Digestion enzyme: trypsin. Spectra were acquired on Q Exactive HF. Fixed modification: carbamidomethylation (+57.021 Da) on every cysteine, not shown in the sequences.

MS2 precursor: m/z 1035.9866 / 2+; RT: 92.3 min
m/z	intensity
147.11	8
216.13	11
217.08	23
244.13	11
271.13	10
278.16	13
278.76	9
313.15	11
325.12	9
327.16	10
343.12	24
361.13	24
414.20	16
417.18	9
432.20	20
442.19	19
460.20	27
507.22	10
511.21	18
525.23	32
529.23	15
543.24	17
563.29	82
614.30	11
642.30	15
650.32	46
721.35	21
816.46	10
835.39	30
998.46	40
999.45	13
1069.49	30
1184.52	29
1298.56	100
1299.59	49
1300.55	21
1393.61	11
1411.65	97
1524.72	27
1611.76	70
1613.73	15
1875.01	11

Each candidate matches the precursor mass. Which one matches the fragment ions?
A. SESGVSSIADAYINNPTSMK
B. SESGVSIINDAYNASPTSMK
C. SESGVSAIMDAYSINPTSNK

Answer: B
b and y ions matched to peaks: 8 for A, 16 for B and 8 for C.

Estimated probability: 99%
Peak assignments: 147.11 = y1; 217.08 = b2; 244.13 = internal SGV; 278.16 = y2; 343.12 = b4-H2O; 361.13 = b4; 414.20 = internal INDA; 417.18 = internal PTSM; 432.20 = a5; 442.19 = b5-H2O; 460.20 = b5; 529.23 = b6-H2O; 563.29 = y5; 642.30 = b7-H2O; 650.32 = y6; 721.35 = y7; 835.39 = y8; 998.46 = y9; 1069.49 = y10; 1184.52 = y11; 1298.56 = y12; 1411.65 = y13; 1524.72 = y14; 1611.76 = y15